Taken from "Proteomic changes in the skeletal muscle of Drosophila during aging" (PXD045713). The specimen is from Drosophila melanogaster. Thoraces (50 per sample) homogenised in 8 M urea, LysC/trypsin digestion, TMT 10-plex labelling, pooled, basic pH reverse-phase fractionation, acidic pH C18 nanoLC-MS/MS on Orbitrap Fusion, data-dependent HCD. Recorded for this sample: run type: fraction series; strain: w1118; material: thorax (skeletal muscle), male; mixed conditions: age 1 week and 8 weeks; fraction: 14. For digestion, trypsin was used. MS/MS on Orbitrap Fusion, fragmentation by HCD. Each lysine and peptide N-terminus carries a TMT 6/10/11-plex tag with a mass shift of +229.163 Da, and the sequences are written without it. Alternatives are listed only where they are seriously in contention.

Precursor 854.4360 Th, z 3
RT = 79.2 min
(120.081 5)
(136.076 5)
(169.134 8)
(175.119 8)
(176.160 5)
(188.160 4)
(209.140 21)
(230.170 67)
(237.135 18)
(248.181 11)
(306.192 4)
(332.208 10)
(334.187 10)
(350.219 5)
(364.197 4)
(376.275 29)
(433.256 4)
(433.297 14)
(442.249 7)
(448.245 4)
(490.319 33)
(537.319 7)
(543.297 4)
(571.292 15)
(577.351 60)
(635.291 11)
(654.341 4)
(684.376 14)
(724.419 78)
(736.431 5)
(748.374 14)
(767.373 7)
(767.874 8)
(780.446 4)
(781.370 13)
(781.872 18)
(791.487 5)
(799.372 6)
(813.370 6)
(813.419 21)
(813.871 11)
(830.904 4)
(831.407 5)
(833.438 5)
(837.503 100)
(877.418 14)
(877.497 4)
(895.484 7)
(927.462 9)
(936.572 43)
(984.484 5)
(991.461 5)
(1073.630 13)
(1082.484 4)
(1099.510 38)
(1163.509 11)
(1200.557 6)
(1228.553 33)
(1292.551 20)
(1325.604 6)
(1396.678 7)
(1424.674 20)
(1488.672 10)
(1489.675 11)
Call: M[Oxidation]EELENGDEPVHVLFSGGK
Probability: 0.99
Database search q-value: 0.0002; Precursor neutral mass: 2560.286 Da; Order taken from the database: M1-E3, G7-D8, P10-V11
Fragment assignments: y1 376.275 | y2 433.297 | y3 490.319 | y4 577.351 | y5 724.419 | y6 837.503 | y7 936.572 | y8 1073.630 | y8++ 537.319 | b3 635.291 | b4 748.374 | b5 877.418 | b6 991.461 | b8 1163.509 | b9 1292.551 | b11 1488.672 | b12++ 813.370 | b2-CH4SO 442.249 | b3-CH4SO 571.292 | b4-CH4SO 684.376 | b5-CH4SO 813.419 | b6-CH4SO 927.462 | b7-CH4SO 984.484 | b8-CH4SO 1099.510 | b9-CH4SO 1228.553 | b10-CH4SO 1325.604 | b11-CH4SO 1424.674 | internal VH-CO 209.140 | internal VH 237.135 | internal PVH 334.187 | internal HVL 350.219 | internal PVHV 433.256 | immonium F 120.081 | cleaved tag 230.170 | b12++ 13C 813.871 | b11 13C 1489.675